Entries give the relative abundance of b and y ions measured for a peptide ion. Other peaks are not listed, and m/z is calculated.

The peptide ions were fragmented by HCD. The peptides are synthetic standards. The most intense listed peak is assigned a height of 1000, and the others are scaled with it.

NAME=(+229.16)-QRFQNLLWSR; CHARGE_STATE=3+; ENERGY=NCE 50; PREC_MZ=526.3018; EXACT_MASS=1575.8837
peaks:
120.081  1000 = immonium F
175.119  880 = y1
257.669  160 = b2++
262.151  250 = y2
331.203  50 = b3++
358.229  440 = b1
395.232  130 = b4++
448.230  390 = y3
452.254  560 = b5++
508.796  90 = b6++
514.330  30 = b2
561.314  230 = y4
565.338  20 = b7++
661.398  160 = b3
674.398  70 = y5
788.441  100 = y6
789.457  90 = b4
903.500  190 = b5
916.500  70 = y7
1016.584  30 = b6
1063.568  60 = y8

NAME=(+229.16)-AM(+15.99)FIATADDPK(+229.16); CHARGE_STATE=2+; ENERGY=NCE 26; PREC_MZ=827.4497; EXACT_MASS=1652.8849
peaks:
301.207  20 = b1
376.276  30 = y1
448.243  20 = b2
473.328  1000 = y2
588.355  90 = y3
595.311  20 = b3
703.382  20 = y4
708.395  40 = b4
774.419  20 = y5
779.432  30 = b5
875.467  20 = y6
880.480  20 = b6
946.504  30 = y7
951.517  10 = b7
1066.544  50 = b8
1181.571  310 = b9

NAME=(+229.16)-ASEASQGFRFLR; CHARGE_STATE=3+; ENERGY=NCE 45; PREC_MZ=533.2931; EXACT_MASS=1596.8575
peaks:
175.119  800 = y1
288.203  110 = y2
296.190  10 = y4++
301.207  250 = b1
369.724  20 = y5++
388.239  410 = b2
398.235  30 = y6++
435.271  240 = y3
462.264  20 = y7++
505.780  20 = y8++
517.282  1000 = b3
541.299  80 = y9++
582.304  80 = b9++
588.319  450 = b4
605.820  10 = y10++
649.336  50 = y11++
655.838  10 = b10++
675.351  140 = b5
712.380  20 = b11++
795.462  20 = y6
803.410  40 = b6
860.431  50 = b7
1007.500  30 = b8
1010.553  20 = y8
1081.590  20 = y9

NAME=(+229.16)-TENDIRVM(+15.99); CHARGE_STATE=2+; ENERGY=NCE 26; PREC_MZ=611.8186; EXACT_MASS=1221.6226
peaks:
479.761  48 = b6++
529.296  48 = b7++
534.307  714 = y4
689.330  1000 = b4

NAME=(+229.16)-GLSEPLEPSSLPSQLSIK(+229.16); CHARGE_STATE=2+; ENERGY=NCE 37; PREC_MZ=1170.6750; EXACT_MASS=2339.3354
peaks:
287.192  210 = b1
376.276  620 = y1
400.276  300 = b2
487.308  380 = b3
489.360  210 = y2
576.392  400 = y3
616.350  1000 = b4
689.476  160 = y4
693.414  20 = y11++
713.403  160 = b5
817.534  60 = y5
826.487  260 = b6
904.567  30 = y6
927.525  140 = y15++
955.530  580 = b7
1001.619  580 = y7
1052.583  20 = b8
1114.703  60 = y8
1139.615  30 = b9
1201.735  40 = y9
1226.647  60 = b10
1288.767  20 = y10
1339.731  80 = b11
1385.820  220 = y11
1514.863  20 = y12
1725.000  30 = y14

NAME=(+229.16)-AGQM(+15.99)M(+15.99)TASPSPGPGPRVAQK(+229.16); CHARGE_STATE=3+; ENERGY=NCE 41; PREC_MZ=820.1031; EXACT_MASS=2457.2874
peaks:
301.207  720 = b1
358.229  560 = b2
376.276  400 = y1
464.301  110 = y6++
486.287  870 = b3
504.334  210 = y2
541.338  400 = y8++
569.848  60 = y9++
575.371  400 = y3
618.375  710 = y10++
633.323  140 = b4
661.891  100 = y11++
674.440  200 = y4
710.417  870 = y12++
753.933  300 = y13++
789.452  1000 = y14++
839.976  270 = y15++
1081.668  120 = y8
1138.689  60 = y9
1235.742  180 = y10
1419.827  170 = y12
1506.859  50 = y13
1577.896  50 = y14